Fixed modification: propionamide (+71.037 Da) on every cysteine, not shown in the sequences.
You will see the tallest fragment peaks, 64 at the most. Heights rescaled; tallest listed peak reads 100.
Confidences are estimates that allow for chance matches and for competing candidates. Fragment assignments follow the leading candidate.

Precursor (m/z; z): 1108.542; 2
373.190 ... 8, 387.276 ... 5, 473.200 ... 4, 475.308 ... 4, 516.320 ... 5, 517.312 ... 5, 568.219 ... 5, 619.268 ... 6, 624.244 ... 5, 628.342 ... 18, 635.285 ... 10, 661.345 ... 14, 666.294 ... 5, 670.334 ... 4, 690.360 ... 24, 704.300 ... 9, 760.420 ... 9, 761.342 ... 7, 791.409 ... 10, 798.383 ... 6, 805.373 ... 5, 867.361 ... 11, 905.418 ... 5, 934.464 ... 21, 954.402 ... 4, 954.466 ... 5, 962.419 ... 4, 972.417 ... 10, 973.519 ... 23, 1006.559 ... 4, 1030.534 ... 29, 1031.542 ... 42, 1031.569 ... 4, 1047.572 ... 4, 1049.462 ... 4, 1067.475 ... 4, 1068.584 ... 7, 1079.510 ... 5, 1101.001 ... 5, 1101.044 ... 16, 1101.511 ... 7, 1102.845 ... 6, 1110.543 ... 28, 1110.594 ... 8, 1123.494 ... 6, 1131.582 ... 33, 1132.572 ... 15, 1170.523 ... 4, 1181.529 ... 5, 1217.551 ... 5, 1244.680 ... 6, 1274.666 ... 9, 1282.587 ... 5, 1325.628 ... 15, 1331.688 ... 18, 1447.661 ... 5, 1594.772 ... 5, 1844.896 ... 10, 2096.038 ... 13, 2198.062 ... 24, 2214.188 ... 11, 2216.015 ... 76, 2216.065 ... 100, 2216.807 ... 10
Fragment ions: 373.190 (b3+) | 387.276 (y3+) | 516.320 (y4+) | 635.285 (b5+) | 690.360 (y5+) | 704.300 (b6-H2O+) | 791.409 (y14++) | 867.361 (b7-H2O+) | 954.402 (b8-H2O+) | 972.417 (b8+) | 973.519 (y8+) | 1030.534 (y9+) | 1067.475 (b9-H2O+) | 1131.582 (y10+) | 1244.680 (y11+) | 1331.688 (y12+)
Possible sequences:
1. SWVFDSYSLTGPSVCELVR | firm, 99%
Monoisotopic mass: 2215.0620 Da | Backbone bonds with an ion: 10 of 18 | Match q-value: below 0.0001 | Source protein: Glutamine amidotransferase-like class 1 domain-containing protein 1 (GATD1, Q8NB37) | Stretches of unproven order: S1-V3, F4-D5, S6-Y7, P12-V14, L17-R19

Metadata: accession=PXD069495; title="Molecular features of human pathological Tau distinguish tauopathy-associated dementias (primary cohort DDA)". The sample was prepared from Homo sapiens. The sample: material: cerebral cortex; clinical group: Alzheimer disease; extract: sarkosyl-insoluble fraction. Digestion of the proteins employed trypsin. What were the spectra measured on? timsTOF Pro.